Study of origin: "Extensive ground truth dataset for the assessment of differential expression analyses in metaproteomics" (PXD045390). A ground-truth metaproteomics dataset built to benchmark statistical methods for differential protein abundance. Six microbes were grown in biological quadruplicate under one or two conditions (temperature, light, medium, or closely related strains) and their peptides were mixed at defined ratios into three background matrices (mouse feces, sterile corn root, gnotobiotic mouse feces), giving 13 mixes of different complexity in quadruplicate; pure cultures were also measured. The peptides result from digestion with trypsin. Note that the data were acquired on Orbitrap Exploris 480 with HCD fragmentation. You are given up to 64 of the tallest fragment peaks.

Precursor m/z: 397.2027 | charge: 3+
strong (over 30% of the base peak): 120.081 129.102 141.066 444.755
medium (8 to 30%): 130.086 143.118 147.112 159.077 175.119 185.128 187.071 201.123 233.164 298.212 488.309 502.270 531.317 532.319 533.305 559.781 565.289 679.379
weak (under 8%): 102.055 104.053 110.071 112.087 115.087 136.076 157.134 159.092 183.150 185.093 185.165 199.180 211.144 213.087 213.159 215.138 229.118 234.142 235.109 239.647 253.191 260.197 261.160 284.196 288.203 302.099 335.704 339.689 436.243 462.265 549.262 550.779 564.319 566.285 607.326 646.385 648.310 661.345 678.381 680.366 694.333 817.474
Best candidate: ADDPLAEFRR (confident, 99%)
Modifications: none; Formula: C51H80N16O17; Calculated mass: 1188.5887 Da; Bond coverage: 7 of 9; Protein: SDR family oxidoreductase (E0H31_25315, A0A8G2MRC6); Location: 80-89; Species: Rhizobium leguminosarum; Measured neutral mass: 1188.586 Da
Labelled peaks: 444.76 y(7)^2 | 120.08 Imm-F | 187.07 b(2) | 159.08 a(2) | 185.13 int(LA) | 175.12 y(1) | 502.27 y(8)^2 | 559.78 y(9)^2 | 661.35 y(5)-NH3 | 102.06 Imm-E | 339.69 y(5)^2 | 211.14 int(PL) | 183.15 int(PL-CO) | 302.10 b(3) | 436.24 y(7)-NH3^2 | 112.09 Imm-R-NH3 | 213.09 int(DP) | 550.78 y(9)-H2O^2 | 239.65 y(3)^2 | 157.13 int(LA-CO) | 607.33 y(4) | 185.09 int(DP-CO)